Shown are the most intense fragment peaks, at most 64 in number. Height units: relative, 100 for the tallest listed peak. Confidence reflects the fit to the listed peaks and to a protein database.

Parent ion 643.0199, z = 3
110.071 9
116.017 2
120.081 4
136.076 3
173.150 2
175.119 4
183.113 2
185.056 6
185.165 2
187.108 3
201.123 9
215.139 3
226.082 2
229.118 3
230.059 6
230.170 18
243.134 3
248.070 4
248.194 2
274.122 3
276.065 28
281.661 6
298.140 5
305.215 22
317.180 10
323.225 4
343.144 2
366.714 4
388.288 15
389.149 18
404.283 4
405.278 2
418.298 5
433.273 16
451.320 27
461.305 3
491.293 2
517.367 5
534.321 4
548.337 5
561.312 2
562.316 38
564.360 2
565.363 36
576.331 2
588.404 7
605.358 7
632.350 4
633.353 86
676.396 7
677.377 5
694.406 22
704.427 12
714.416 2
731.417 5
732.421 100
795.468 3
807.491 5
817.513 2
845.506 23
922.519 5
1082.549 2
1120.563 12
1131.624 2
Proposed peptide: [+304.2071]-QEAVIC[+57.0215]DLENK[+304.2071], confident
Chemical formula: C70[13C]14H141N17[15N]4O27S
Calculated mass: 1926.0378 Da
Backbone bonds with an ion: 10 of 10
Order taken from the database: none
Interpreted peaks: internal DL-CO 201.123, internal LE-CO 215.139, internal DL 229.118, internal LE 243.134, internal C[+57.0215]D-CO 248.070, internal IC[+57.0215] 274.122, internal C[+57.0215]D 276.065, whole tag 305.215, internal IC[+57.0215]D 389.149, a1+ 405.278, b1+ 433.273, y1+ 451.320, a2+ 534.321, y2-NH3+ 548.337, b2+ 562.316, y2+ 565.363, a3+ 605.358, b3+ 633.353, y3-H2O+ 676.396, y3-NH3+ 677.377, y3+ 694.406, a4+ 704.427, b4-H2O+ 714.416, b4+ 732.421, y4+ 807.491, a5+ 817.513, b5+ 845.506, y5+ 922.519, y6+ 1082.549, b7+ 1120.563

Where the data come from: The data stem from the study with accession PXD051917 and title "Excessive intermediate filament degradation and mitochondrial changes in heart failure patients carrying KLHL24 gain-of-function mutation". Sample from Homo sapiens. Proteins were proteolysed with trypsin. Spectra were acquired by HCD fragmentation; the instrument was Orbitrap Exploris 480.